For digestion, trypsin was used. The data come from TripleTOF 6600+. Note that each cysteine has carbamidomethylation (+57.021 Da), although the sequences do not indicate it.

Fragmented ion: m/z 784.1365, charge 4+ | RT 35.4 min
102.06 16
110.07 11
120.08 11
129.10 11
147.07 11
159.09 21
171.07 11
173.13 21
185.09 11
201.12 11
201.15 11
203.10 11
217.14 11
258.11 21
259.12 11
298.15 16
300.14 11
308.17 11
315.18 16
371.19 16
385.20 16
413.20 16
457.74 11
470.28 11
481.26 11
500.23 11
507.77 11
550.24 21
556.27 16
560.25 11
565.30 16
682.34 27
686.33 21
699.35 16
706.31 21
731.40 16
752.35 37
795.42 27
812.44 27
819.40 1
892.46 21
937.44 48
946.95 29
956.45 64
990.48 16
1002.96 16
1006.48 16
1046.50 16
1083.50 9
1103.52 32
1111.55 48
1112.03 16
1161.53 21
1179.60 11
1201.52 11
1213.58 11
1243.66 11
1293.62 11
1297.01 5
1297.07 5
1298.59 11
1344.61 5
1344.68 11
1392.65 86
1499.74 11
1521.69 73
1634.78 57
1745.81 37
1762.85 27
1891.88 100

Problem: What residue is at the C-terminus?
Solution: Arginine, written R.

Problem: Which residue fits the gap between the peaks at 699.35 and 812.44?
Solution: The gap comes to 113.09. The residue that fits is leucine or isoleucine (L/I), residue mass 113.08.

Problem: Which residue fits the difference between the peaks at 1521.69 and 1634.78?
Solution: Spacing 113.09 -> leucine or isoleucine (L/I), residue mass 113.08.

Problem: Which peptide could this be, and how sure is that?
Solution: WKQQQITESIEQLETSTFHIDEWTR
ID confidence: secure

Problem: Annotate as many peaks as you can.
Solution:
706.31,y5
819.40,y6
956.45,y7
1103.52,y8
1392.65,y11
1521.69,y12
1634.78,y13
1762.85,y14
1891.88,y15
1046.50,y17^2
1161.53,y19^2
315.18,b2
699.35,b5
812.44,b6
1499.74,b12
752.35,y12-H2O^2
1745.81,y14-NH3
937.44,y15-H2O^2
682.34,b5-NH3
795.42,b6-NH3
1111.55,b9-H2O
173.13,int(SI-CO)
201.12,int(SI)
258.11,int(EQ)
371.19,int(IEQ)
500.23,int(EQLE)
120.08,imm(F)
159.09,imm(W)